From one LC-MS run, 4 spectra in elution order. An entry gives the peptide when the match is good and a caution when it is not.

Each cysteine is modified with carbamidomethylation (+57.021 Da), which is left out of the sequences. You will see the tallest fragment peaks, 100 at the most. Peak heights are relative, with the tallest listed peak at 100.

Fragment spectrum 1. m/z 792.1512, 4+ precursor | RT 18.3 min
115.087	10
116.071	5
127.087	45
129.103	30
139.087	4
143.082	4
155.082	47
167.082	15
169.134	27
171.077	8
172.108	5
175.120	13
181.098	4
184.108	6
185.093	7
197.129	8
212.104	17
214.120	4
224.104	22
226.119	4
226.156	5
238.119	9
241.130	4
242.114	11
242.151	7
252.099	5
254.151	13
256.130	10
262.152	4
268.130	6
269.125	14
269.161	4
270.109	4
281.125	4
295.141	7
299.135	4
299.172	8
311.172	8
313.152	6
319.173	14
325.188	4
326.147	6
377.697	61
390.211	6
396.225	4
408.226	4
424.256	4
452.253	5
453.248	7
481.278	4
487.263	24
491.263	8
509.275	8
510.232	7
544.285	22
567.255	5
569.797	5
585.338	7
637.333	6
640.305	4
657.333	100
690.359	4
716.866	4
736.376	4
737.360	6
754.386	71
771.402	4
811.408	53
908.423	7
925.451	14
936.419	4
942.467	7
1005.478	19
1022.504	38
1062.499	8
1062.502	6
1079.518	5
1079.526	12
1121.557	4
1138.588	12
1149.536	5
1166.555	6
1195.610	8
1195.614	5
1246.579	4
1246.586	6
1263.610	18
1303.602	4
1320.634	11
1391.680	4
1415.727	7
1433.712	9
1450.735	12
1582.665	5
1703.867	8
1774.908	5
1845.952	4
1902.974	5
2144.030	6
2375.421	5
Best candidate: GTKGP(+15.99)KGENGPVGPTGPVGAAGPSGPNGPP(+15.99)GPAGSR
Match confidence: 0.75
Close rivals: anything else 0.25
Peak assignments: {"int. AA-28": 115.087, "int. GP-28": 127.087, "int. AA": 143.082, "int. GP": 155.082, "int. PS-18": 167.082, "int. PV-28": 169.134, "int. GP(+15.99)": 171.077, "y1": 175.120, "int. PN-28": 184.108, "int. PS": 185.093, "int. PV": 197.129, "int. PN": 212.104, "int. GPS-18": 224.104, "int. AGP": 226.119, "int. GPT-18": 238.119, "int. GPS": 242.114, "int. P(+15.99)K": 242.151, "int. GPV": 254.151, "int. GPT": 256.130, "y2": 262.152, "int. GPP(+15.99)": 268.130, "int. NGP": 269.125, "b3-18": 269.161, "int. GPSG": 299.135, "int. KGP(+15.99)": 299.172, "int. GPVG": 311.172, "int. GPTG": 313.152, "y3": 319.173, "int. PVGA": 325.188, "int. GPNG": 326.147, "y8^2": 377.697, "y4": 390.211, "int. PVGAA": 396.225, "int. PVGPT": 452.253, "int. PVGAAG": 453.248, "y5": 487.263, "int. PVGPTG": 509.275, "int. PSGPNG": 510.232, "y6": 544.285, "b12^2": 569.797, "b6": 585.338, "y7-17": 640.305, "y7": 657.333, "b16-18^2": 716.866, "y8-18": 736.376, "y8-17": 737.360, "y8": 754.386, "b8": 771.402, "y9": 811.408, "y10-17": 908.423, "y10": 925.451, "b10": 942.467, "y11-17": 1005.478, "y11": 1022.504, "y12-17": 1062.499, "y12": 1079.526, "b12-17": 1121.557, "b12": 1138.588, "y13-17": 1149.536, "y13": 1166.555, "b13": 1195.610, "y14-17": 1246.579, "y14": 1263.610, "y15-17": 1303.602, "y15": 1320.634, "y16": 1391.680, "b16-17": 1433.712, "b16": 1450.735, "b19": 1703.867, "b20": 1774.908, "b21": 1845.952, "b22": 1902.974}

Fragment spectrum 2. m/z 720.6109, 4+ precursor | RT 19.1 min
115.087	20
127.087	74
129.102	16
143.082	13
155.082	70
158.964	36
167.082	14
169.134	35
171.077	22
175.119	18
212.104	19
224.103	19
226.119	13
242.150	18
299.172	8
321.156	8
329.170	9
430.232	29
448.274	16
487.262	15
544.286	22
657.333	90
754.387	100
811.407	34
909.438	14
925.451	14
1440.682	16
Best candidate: GP(+15.99)KGENGPVGPTGPVGAAGPSGPNGPP(+15.99)GPAGSR
Match confidence: 0.30
Close rivals: GPKGENGP(+15.99)VGPTGPVGAAGPSGPNGPP(+15.99)GPAGSR 0.05; anything else 0.65
Peak assignments, taking the likeliest candidate: {"int. GP-28": 127.087, "a2": 143.082, "int. GP": 155.082, "b2": 171.077, "y1": 175.119, "int. PN": 212.104, "int. AGP": 226.119, "int. P(+15.99)K": 242.150, "b3": 299.172, "y7^2": 329.170, "y5": 487.262, "y6": 544.286, "y7": 657.333, "y8": 754.387, "y9": 811.407, "b10": 909.438, "y10": 925.451}

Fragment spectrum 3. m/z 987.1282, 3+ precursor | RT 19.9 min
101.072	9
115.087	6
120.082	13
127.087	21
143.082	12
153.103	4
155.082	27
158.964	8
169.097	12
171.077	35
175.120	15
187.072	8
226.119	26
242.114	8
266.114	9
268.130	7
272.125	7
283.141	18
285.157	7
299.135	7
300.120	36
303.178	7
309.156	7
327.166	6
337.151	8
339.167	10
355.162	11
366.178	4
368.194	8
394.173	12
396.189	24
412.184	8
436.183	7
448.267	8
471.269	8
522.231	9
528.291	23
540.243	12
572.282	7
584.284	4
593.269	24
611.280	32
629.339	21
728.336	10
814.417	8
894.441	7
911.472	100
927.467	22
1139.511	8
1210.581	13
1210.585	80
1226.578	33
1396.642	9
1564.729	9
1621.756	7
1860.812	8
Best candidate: GPP(+15.99)GASGAP(+15.99)GPQGFQGPAGEP(+15.99)GEPGQTGPAGAR
Match confidence: 0.65
Close rivals: anything else 0.35
Peak assignments: {"imm. Q": 101.072, "imm. F": 120.082, "a2": 127.087, "int. P(+15.99)G-28": 143.082, "b2": 155.082, "int. PA": 169.097, "int. P(+15.99)G": 171.077, "y1": 175.120, "int. GE": 187.072, "int. PQ": 226.119, "int. P(+15.99)GA": 242.114, "b3": 268.130, "int. GPQ": 283.141, "int. GAP(+15.99)G": 299.135, "int. GEP(+15.99)": 300.120, "y3": 303.178, "int. TGPA": 327.166, "int. PP(+15.99)GA": 339.167, "int. PAGE": 355.162, "a5": 368.194, "b5": 396.189, "int. EPGQ": 412.184, "y5": 471.269, "b7-18": 522.231, "y6": 528.291, "b7": 540.243, "b8-18": 593.269, "b8": 611.280, "y7": 629.339, "y9": 814.417, "y10-17": 894.441, "y10": 911.472, "y15": 1396.642, "y17": 1564.729, "y18": 1621.756}

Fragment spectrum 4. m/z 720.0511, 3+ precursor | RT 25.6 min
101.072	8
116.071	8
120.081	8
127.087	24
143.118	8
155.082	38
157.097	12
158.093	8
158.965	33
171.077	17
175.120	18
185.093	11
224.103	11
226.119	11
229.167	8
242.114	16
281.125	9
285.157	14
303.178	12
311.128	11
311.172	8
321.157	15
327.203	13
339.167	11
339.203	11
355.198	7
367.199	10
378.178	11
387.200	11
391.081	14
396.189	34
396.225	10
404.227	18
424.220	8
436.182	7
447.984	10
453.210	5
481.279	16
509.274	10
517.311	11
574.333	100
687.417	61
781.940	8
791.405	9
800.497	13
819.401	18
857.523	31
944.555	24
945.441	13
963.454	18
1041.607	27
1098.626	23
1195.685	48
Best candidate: no reliable match

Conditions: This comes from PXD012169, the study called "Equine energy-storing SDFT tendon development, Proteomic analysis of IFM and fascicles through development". Biological source: Equus caballus. The sample: material: superficial digital flexor tendon interfascicular matrix; time: 0 days (not weight-bearing). Proteolytic enzyme: trypsin. Spectra were acquired on Q Exactive.